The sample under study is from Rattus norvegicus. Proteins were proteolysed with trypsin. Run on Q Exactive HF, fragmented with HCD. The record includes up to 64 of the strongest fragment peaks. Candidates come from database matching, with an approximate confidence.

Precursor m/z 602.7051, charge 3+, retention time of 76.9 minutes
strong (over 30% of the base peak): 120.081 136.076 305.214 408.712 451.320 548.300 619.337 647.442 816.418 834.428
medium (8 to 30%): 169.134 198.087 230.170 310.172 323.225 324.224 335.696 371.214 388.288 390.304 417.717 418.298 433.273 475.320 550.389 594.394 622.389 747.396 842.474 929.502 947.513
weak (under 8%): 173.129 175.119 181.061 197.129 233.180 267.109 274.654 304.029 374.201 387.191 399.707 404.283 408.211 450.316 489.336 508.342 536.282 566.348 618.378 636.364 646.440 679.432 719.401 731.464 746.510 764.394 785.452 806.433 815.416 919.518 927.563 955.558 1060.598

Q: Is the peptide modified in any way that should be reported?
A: Yes, specifically a TMTpro tag on the N-terminus and a TMTpro tag on K11.

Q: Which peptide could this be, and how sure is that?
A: (+304.21)-QDAQSLLVPVK(+304.21) (prob. 99%)

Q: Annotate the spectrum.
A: 451.320 (y1) | 647.442 (y3) | 816.418 (b5-18) | 548.300 (b2) | 619.337 (b3) | 834.428 (b5) | 305.214 (cleaved tag) | 550.389 (y2) | 169.134 (internal-VP-28) | 747.396 (b4) | 433.273 (b1) | 947.513 (b6) | 594.394 (y8^2+) | 324.224 (y3^2+) | 929.502 (b6-18) | 197.129 (internal-VP) | 919.518 (a6) | 746.510 (y4) | 806.433 (a5) | 1060.598 (b7) | 719.401 (a4)

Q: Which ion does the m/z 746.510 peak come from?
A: m/z 746.510 represents y4, namely the last 4 residues (VPVK), charge 1+.

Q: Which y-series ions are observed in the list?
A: y1, y2, y3, y4 and y8.

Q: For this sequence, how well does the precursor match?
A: From the calculated m/z, 602.7042, an error of +1.5 ppm follows.